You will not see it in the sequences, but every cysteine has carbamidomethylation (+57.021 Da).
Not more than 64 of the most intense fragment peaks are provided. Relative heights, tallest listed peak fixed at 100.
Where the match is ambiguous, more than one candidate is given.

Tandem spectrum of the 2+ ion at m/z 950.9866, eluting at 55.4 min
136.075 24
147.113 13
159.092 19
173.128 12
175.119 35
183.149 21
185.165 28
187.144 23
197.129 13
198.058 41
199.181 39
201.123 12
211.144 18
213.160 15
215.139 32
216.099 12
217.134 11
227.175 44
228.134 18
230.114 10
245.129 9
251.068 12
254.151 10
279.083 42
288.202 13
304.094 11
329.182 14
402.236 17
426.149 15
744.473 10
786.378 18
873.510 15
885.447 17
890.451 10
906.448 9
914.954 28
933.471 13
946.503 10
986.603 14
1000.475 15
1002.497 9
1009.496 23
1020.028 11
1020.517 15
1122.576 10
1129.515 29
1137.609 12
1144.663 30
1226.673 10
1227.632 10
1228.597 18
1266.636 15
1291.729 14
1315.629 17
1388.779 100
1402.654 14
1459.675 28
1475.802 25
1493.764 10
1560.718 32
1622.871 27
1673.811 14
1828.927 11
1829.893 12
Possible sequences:
#1 MM[Oxidation]FSPFGTIEELTILR 0.60
#2 M[Oxidation]MFSPFGTIEELTILR 0.30
Measured neutral mass: 1899.959 Da
Peak assignments, assuming the first:
175.119,y1+
279.083,b2+
288.202,y2+
426.149,b3+
744.473,y6+
873.510,y7+
885.447,y15++
986.603,y8+
1144.663,y10+
1291.729,y11+
1388.779,y12+
1475.802,y13+
1622.871,y14+

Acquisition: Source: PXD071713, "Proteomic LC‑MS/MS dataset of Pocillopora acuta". The sample analysed here came from Pocillopora acuta. Protein digestion was performed with trypsin. MS instrument: Q Exactive HF | fragmentation: HCD.